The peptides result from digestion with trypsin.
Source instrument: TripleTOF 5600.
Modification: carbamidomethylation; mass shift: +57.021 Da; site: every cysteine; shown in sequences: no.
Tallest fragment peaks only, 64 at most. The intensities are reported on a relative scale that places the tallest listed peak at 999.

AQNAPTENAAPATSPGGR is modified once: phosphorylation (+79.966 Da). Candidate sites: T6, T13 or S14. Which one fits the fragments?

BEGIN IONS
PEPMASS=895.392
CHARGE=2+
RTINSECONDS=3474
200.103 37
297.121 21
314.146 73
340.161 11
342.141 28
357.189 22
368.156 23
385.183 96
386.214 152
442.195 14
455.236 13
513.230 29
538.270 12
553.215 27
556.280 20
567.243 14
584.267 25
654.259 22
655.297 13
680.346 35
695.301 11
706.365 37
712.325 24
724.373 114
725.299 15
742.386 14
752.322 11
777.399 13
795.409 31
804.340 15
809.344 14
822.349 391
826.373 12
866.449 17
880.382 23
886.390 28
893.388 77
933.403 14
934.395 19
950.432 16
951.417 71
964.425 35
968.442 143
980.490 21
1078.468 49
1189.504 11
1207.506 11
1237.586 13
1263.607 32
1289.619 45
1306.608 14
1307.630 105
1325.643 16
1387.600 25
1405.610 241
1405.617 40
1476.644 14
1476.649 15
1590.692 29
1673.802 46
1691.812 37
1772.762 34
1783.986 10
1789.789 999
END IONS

The modification sits at S14, so the peptide is AQNAPTENAAPATS[Phospho]PGGR. The evidence from y5 at 553.215 and b13 at 1237.586 fits S14 and not T13. The assignment to S14 agrees with y8 at 822.349, y9 at 893.388 and b10 at 968.442, while the assignment to T6 does not.

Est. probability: 0.90
Assignments: 386.214 y4; 553.215 y5; 654.259 y6; 725.299 y7; 822.349 y8; 893.388 y9; 964.425 y10; 1078.468 y11; 1207.506 y12; 1405.610 y14; 1476.649 y15; 1590.692 y16; 200.103 b2; 314.146 b3; 385.183 b4; 712.325 b7; 826.373 b8; 968.442 b10; 1237.586 b13; 455.236 y5-H3PO4; 556.280 y6-H3PO4; 724.373 y8-H3PO4; 804.340 y8-H2O; 795.409 y9-H3PO4; 866.449 y10-H3PO4; 980.490 y11-H3PO4; 1189.504 y12-H2O; 1307.630 y14-H3PO4; 1387.600 y14-H2O; 297.121 b3-NH3; 368.156 b4-NH3; 695.301 b7-NH3; 809.344 b8-NH3; 880.382 b9-NH3; 950.432 b10-H2O; 951.417 b10-NH3; 1306.608 b14-H3PO4; 357.189 a4; 886.390 parent-H2O²⁺; 1789.789 parent; 442.195 internal-PTEN; 513.230 internal-PTENA; 584.267 internal-PTENAA